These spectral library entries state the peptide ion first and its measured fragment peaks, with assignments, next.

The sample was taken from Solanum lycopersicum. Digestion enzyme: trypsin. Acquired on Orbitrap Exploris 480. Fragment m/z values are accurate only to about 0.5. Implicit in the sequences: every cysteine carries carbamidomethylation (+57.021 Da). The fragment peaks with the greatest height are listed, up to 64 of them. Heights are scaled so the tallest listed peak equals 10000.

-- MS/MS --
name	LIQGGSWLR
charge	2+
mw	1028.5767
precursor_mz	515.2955
m/z (Th)   Abund      ion
--------------------------------
131.16     267
158.03     240        y1-NH3
159.05     641        W immonium
169.05     275
171.13     236
175.16     1686       y1
186.12     193
199.16     5757       a2
200.16     521
211.08     205
225.17     239
227.17     1176       b2
228.14     343
229.17     225
242.20     279
246.08     320
271.15     380        y2-NH3
272.10     307
274.23     197
285.13     347
288.23     1106       y2
299.14     189
300.29     244
313.11     426
327.10     189
331.11     206
355.22     257        b3
360.14     206
370.12     280
384.38     292
385.26     235
393.35     3845       y7-H2O++
394.49     215
402.37     229
412.42     208
430.20     249
441.43     193
443.44     190
451.15     207        b5-H2O
452.23     253        b5-NH3
455.13     237
457.24     197        y3-NH3
461.68     304
471.16     448
474.24     824        y3
479.26     308
481.14     561
497.24     985
498.18     630
499.12     489
561.27     365        y4
618.27     1011       y5
619.20     305        y5 M+1
658.29     310        y6-NH3
675.34     6074       y6
676.32     1636       y6 M+1
768.38     189
785.40     976        y7-H2O
786.37     2871       y7-NH3
787.38     632        y7-NH3 M+1
803.40     10000      y7
804.37     3179       y7 M+1
916.49     543        y8
917.51     249        y8 M+1
Assignment confidence: 99%

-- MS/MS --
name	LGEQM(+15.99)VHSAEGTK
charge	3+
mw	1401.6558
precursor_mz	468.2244
m/z (Th)   Abund      ion
--------------------------------
129.12     3757       y1-H2O
130.16     2830
135.98     2135
141.03     1729
143.04     1505       a2
147.06     4985       y1
159.03     2488
171.08     2725       b2
175.33     1532
187.05     2590
226.03     1460
248.17     1735       y2
249.06     1345
258.21     1416
275.97     1687
283.26     1393
284.06     1371
305.10     4089       y3
315.11     3484
354.87     1478
355.84     2399
357.78     1853
362.94     2429
365.09     1376       y7++
369.99     3083
375.27     2010
381.25     1255
382.61     1462
398.13     1282
403.31     1726
406.01     1282
407.11     1401
409.94     1375
414.75     1600       y8++
415.62     2030
425.28     2039
426.37     1261
433.00     2125
434.12     3347       y4
449.92     3706       b8++
450.94     3108
462.22     2717       prec-H2O+++
505.28     2947       y5
506.38     1385
511.76     6904
535.36     1388
543.47     3806
544.27     1871
567.11     1510
574.38     1626
575.49     2015
592.24     6187       y6
593.23     1881       y6 M+1
613.49     2727
636.49     2184
645.40     5938       y12++
646.25     1796
729.34     10000      y7
730.39     4290       y7 M+1
810.43     1736
828.38     4307       y8
829.44     1378       y8 M+1
911.53     3806
912.52     1526
Assignment confidence: 99%